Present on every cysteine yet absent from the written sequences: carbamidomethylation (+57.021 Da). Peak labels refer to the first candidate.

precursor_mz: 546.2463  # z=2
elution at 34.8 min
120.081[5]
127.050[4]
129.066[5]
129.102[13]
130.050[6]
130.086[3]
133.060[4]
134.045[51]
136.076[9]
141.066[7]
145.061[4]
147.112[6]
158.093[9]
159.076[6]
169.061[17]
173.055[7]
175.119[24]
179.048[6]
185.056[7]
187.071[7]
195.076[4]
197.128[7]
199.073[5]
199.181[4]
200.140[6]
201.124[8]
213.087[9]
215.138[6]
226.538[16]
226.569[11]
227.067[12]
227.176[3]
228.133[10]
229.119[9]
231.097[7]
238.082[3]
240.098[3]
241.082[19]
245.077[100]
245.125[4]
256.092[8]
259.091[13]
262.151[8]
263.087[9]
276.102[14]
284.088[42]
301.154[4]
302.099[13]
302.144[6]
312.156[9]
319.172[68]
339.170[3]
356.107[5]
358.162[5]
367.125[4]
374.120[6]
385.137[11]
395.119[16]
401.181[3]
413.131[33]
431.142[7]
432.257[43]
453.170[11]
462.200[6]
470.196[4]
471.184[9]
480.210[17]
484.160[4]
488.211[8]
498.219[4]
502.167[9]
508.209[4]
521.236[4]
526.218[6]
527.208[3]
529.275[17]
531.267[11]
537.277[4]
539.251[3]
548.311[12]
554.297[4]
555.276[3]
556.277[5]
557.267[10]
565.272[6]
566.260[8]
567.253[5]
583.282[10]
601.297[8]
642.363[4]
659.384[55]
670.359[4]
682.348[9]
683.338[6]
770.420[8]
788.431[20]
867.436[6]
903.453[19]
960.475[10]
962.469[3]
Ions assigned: 134.045 = y1 +D, 263.087 = y2 +E, 401.181 = b4, 488.211 = b5 +S, 601.297 = b6 +L, 245.077 = y2-H2O, 374.120 = y3-H2O, 213.087 = b2-NH3, 470.196 = b5-H2O, 471.184 = b5-NH3, 583.282 = b6-H2O, 682.348 = b7-H2O, 683.338 = b7-NH3, 358.162 = internal VEE
Best hit: QTGNSLVEED
Conf.: firm
Modifications: none | Chemical formula: C43H70N12O21 | Precursor mass error: +0.2 ppm | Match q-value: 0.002 | Source protein: Phosphoglycerate kinase (pgk, A0ABX5QUW8) | Location: 232-241 | Species: Fervidobacterium changbaicum | Neutral mass: 1090.478 Da

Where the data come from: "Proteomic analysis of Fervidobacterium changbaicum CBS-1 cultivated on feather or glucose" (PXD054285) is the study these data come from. This sample is of Fervidobacterium changbaicum origin. The sample: strain: CBS-1; genome: CP026721. The proteins had been digested by trypsin. The peptides were measured on Orbitrap Exploris 480.